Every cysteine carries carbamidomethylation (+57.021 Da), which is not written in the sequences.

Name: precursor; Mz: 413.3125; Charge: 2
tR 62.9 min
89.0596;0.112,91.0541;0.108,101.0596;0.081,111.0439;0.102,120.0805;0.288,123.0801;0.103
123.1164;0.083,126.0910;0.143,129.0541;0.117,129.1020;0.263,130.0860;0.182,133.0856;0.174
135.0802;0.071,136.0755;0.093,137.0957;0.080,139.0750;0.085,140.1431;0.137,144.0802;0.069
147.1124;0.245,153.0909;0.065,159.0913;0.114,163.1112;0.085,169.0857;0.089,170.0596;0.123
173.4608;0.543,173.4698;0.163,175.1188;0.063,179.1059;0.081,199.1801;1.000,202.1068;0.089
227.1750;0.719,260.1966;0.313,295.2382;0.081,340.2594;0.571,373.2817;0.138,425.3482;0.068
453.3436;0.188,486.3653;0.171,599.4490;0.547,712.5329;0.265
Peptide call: ILLLLIK
Est. probability: 50%
Close rivals: none close
Annotation: 129.1020 y(1)-H2O | 130.0860 y(1)-NH3 | 147.1124 y(1) | 199.1801 a(2) | 227.1750 b(2) | 260.1966 y(2) | 340.2594 b(3) | 373.2817 y(3) | 425.3482 a(4) | 453.3436 b(4) | 486.3653 y(4) | 599.4490 y(5) | 712.5329 y(6)

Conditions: Peptides were generated by digestion with trypsin. Acquisition details: instrument Orbitrap Fusion, fragmentation HCD.